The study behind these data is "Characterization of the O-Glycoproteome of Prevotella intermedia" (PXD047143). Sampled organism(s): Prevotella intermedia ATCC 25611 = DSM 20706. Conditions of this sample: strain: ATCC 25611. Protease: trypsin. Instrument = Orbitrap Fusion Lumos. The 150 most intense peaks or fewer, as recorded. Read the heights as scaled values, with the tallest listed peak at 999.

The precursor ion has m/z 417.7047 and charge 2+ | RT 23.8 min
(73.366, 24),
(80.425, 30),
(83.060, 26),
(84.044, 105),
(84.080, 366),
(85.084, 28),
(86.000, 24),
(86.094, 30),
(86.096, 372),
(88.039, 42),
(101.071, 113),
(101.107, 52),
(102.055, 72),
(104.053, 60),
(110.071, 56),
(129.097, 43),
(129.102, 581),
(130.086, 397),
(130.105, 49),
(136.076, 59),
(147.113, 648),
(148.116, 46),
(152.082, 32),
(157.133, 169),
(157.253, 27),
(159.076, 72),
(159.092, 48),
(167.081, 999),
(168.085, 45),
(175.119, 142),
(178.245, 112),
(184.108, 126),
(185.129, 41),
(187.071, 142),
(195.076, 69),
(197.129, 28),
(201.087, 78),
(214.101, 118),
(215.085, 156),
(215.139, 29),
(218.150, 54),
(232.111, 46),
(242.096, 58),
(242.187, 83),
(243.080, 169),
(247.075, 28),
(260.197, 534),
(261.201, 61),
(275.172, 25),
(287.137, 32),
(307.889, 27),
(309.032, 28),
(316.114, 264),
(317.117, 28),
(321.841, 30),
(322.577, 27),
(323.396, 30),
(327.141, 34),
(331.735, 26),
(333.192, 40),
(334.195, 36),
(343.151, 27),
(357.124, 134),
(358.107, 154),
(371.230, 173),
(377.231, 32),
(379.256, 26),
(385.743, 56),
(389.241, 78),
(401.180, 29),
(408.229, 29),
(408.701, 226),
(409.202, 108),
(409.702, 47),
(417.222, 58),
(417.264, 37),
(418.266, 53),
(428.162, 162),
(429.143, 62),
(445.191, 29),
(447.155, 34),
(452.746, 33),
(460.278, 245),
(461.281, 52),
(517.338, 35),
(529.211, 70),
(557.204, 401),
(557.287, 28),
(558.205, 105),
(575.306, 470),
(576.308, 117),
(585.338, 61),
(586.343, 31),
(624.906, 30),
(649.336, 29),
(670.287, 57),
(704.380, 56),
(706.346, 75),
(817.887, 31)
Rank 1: QMDAELK
Assignment confidence: firm
Lower-ranked matches: none
Mods: none
Elemental formula: C34H59N9O13S
Calculated monoisotopic mass: 833.3953 Da
Mass error: -0.5 ppm
Backbone bonds with an ion: 6 of 6
Protein: DNA-directed RNA polymerase subunit beta (rpoB, A0A2D3LHQ5)
Taxon: Prevotella intermedia
Order not fixed by the main ion series: none
Peak assignments:
- Imm-E-H2O, 84.04
- Imm-K-NH3, 84.08
- Imm-K-NH3 M+1, 85.08
- Imm-L/I, 86.10
- Imm-D, 88.04
- a1, 101.07
- Imm-K, 101.11
- Imm-E, 102.06
- Imm-M, 104.05
- y1-H2O, 129.10
- y1-NH3, 130.09
- y1-H2O M+1, 130.11
- y1, 147.11
- y1 M+1, 148.12
- int DA-CO, 159.08
- int DA, 187.07
- int AE, 201.09
- a2, 232.11
- b2-H2O, 242.10
- y2-H2O, 242.19
- b2-NH3, 243.08
- int MD, 247.08
- y2, 260.20
- y2 M+1, 261.20
- int DAE, 316.11
- int DAE M+1, 317.12
- b3-H2O, 357.12
- b3-NH3, 358.11
- y3-H2O, 371.23
- y3, 389.24
- prec-H2O²⁺, 408.70
- prec-H2O²⁺ M+1, 409.20
- prec-H2O²⁺ M+2, 409.70
- b4-H2O, 428.16
- b4-NH3, 429.14
- int MDAE, 447.16
- y4, 460.28
- y4 M+1, 461.28
- b5-H2O, 557.20
- b5-H2O M+1, 558.21
- y5, 575.31
- y5 M+1, 576.31
- b6-H2O, 670.29
- y6, 706.35